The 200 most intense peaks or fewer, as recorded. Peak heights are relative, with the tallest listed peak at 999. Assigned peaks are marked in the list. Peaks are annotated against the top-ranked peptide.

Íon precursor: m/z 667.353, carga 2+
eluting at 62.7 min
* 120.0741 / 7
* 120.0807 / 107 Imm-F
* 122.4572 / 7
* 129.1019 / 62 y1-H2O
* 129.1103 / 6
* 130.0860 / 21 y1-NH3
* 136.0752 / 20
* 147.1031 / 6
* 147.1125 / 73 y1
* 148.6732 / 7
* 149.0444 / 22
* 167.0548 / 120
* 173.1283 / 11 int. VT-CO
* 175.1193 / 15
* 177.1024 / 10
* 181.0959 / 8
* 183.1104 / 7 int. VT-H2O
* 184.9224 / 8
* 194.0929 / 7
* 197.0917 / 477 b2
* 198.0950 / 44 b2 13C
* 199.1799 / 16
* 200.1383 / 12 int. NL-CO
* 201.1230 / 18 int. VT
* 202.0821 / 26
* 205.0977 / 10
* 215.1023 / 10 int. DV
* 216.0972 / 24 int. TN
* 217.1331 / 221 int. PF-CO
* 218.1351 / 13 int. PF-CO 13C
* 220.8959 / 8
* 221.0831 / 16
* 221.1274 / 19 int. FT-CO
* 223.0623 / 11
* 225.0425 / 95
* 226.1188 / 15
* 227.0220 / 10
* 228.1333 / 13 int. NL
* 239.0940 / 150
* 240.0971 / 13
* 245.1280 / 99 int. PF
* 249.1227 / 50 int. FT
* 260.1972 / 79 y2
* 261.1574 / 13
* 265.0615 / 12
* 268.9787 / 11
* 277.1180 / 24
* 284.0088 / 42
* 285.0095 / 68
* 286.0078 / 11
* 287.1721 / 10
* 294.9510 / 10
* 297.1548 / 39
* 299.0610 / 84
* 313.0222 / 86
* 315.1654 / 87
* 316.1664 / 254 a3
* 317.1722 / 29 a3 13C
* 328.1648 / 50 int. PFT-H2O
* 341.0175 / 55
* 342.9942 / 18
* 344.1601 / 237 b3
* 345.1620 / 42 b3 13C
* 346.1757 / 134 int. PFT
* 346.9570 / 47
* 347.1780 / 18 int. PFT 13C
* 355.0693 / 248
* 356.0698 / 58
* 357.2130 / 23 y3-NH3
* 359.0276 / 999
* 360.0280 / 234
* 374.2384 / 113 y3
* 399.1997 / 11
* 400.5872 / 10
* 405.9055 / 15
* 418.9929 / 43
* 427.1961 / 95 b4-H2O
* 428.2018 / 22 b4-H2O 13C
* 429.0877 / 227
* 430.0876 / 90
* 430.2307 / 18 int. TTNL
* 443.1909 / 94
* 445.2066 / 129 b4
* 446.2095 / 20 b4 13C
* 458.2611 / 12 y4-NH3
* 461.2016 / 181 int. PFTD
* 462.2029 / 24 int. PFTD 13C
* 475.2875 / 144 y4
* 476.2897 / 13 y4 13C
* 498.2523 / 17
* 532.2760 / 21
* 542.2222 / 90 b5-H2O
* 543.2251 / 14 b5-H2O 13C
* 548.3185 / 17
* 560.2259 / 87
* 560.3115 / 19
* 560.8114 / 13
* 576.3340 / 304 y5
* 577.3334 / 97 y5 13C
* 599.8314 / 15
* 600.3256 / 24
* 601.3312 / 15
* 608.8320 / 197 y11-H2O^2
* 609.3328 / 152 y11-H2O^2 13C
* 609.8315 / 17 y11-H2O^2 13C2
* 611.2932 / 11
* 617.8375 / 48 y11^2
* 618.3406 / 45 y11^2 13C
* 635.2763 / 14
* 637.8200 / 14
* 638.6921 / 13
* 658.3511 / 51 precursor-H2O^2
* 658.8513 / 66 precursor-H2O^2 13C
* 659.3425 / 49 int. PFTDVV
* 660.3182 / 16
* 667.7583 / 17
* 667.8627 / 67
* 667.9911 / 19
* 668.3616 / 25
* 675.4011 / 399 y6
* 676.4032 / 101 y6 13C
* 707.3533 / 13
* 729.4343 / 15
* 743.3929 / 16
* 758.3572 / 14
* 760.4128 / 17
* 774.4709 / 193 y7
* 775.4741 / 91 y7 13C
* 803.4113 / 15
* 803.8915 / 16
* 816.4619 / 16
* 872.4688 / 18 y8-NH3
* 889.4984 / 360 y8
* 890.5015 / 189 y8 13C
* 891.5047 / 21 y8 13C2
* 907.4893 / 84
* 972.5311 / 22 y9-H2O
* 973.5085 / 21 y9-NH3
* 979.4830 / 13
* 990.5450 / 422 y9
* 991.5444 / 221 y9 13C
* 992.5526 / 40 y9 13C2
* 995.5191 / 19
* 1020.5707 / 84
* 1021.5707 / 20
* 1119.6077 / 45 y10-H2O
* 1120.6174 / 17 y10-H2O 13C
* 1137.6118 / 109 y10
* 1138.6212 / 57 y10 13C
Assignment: (ac)-GPFTDVVTTNLK
Conf.: 0.99
PTMs: acetylation on the N-terminus
Elemental formula: C60H96N14O20
Monoisotopic mass: 1332.6925 Da
Share of listed intensity explained: 61%
Backbone bonds with an ion: 11 of 11

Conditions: Species sampled: Homo sapiens. The enzyme used for digestion was trypsin. Fragmentation mode: HCD.